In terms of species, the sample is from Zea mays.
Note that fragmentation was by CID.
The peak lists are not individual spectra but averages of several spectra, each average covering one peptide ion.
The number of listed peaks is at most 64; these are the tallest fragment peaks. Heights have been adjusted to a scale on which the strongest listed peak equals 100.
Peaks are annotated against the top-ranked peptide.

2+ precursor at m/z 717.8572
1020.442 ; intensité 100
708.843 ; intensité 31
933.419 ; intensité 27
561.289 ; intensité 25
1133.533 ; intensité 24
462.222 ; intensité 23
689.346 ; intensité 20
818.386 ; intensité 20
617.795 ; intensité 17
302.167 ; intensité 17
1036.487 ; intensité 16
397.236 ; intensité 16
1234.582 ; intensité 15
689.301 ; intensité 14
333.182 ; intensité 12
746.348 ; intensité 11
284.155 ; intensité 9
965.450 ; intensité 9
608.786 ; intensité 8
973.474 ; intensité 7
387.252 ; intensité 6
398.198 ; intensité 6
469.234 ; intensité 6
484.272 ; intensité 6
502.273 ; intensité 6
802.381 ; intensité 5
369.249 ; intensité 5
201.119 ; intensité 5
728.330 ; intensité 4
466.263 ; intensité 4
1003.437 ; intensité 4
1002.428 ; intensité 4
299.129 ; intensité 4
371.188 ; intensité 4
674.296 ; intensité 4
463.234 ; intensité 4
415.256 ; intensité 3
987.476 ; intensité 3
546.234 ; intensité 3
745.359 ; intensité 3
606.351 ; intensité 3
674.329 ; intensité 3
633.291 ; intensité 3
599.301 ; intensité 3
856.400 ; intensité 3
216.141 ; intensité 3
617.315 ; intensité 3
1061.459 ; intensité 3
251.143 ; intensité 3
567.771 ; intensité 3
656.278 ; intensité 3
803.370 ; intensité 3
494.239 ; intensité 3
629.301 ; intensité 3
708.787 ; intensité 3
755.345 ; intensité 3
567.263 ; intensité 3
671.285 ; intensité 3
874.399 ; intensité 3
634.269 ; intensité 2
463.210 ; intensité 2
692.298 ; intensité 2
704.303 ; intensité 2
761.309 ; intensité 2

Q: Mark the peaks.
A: 333.182 is y3+; 462.222 is y4+; 561.289 is y5+; 689.346 is y6+; 818.386 is y7+; 933.419 is y8+; 1020.442 is y9+; 1133.533 is y10+; 567.263 is y10++; 1234.582 is y11+; 617.795 is y11++; 674.329 is y12++; 201.119 is b2+; 302.167 is b3+; 415.256 is b4+; 502.273 is b5+; 617.315 is b6+; 746.348 is b7+; 874.399 is b8+; 973.474 is b9+; 1002.428 is y9-H2O+; 1003.437 is y9-NH3+; 608.786 is y11-H2O++; 284.155 is b3-H2O+; 397.236 is b4-H2O+; 484.272 is b5-H2O+; 599.301 is b6-H2O+; 728.330 is b7-H2O+; 856.400 is b8-H2O+; 387.252 is a4+; 708.843 is p-H2O++; 567.771 is y10++ 13C

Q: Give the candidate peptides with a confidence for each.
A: SLTLSDEQVEASR
Chance of being right: 99%

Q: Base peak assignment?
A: The peak at m/z 1020.442 is assigned to y9+, which represents the last 9 residues (SDEQVEASR), charge 1+.

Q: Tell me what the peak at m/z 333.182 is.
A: The ion y3+ gives the peak at m/z 333.182; it corresponds to the last 3 residues (ASR), charge 1+.

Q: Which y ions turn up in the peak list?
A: y3, y4, y5, y6, y7, y8, y9, y10, y11 and y12.